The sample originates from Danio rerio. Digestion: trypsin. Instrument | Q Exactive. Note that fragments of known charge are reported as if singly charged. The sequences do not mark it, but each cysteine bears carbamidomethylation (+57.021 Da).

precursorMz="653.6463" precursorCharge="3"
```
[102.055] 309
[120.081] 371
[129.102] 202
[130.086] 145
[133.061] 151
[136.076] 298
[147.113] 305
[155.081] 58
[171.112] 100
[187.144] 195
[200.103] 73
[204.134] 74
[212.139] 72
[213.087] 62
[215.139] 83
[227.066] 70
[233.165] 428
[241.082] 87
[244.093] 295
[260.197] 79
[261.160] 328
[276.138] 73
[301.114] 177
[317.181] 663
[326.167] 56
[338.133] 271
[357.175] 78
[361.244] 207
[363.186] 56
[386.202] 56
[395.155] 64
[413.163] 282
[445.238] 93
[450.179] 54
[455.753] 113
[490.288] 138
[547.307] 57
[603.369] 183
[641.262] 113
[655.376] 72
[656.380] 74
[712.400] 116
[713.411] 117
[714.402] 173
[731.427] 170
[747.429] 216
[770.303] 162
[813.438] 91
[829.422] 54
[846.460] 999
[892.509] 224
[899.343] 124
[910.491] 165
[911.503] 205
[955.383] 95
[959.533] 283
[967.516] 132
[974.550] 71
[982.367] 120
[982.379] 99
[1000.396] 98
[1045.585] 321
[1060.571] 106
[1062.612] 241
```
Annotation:
mz,ion
147.11,y_1
260.20,y_2
361.24,y_3
490.29,y_4
603.37,y_5
731.43,y_6
846.46,y_7
959.53,y_8
1060.57,y_9
276.14,b_2
641.26,b_5
770.30,b_6
899.34,b_7
450.18,b_7^2
1000.40,b_8
129.10,y_1-18
130.09,y_1-17
713.41,y_6-18
714.40,y_6-17
829.42,y_7-17
212.14,b_2-64
982.38,b_8-18
357.18,internal LDQ
102.06,imm. E
136.08,imm. Y
Likeliest peptide: M(ox)KN(deam)SYEETLDQLETLK 95%
Molecular formula: C83H135N19O33S; Calculated monoisotopic mass: 1957.9190 Da; Precursor error: -1.0 ppm; Matched intensity: 42%; Bond coverage: 12 of 15; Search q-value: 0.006; Order taken from the database: M1-K2, N3-Y5